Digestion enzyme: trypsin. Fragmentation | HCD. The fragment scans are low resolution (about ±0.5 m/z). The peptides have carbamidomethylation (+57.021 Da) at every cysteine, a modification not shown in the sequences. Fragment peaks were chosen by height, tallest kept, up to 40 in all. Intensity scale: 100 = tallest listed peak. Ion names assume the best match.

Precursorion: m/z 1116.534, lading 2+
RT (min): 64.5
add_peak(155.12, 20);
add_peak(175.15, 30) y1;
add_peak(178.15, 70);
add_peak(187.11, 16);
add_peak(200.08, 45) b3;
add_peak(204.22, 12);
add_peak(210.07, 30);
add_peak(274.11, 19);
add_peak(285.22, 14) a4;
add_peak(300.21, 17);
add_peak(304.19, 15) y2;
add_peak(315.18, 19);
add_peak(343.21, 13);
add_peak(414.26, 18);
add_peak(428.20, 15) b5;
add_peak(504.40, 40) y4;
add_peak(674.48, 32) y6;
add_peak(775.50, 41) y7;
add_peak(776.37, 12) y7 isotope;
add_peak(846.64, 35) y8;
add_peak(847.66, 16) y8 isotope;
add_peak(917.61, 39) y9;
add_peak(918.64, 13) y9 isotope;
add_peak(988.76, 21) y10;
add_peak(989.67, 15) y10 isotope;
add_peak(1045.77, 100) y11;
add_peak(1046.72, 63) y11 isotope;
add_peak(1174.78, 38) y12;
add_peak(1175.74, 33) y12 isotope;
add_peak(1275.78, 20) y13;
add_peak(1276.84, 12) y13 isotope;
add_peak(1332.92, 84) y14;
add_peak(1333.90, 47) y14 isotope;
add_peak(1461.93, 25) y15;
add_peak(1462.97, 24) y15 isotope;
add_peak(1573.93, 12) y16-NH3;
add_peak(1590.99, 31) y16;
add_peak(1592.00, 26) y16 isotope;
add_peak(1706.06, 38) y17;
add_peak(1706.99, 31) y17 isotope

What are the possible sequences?
* GAALDVDEEGTEGAAATGISIER (near certain, 99%)

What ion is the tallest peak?
m/z 1045.77 = y11; the last 11 residues (GAAATGISIER), charge 1+.

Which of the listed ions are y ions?
y1, y2, y4, y6, y7, y8, y9, y10, y11, y12, y13, y14, y15, y16 and y17.

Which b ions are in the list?
b3 and b5.

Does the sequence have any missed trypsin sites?
Missed sites: 0.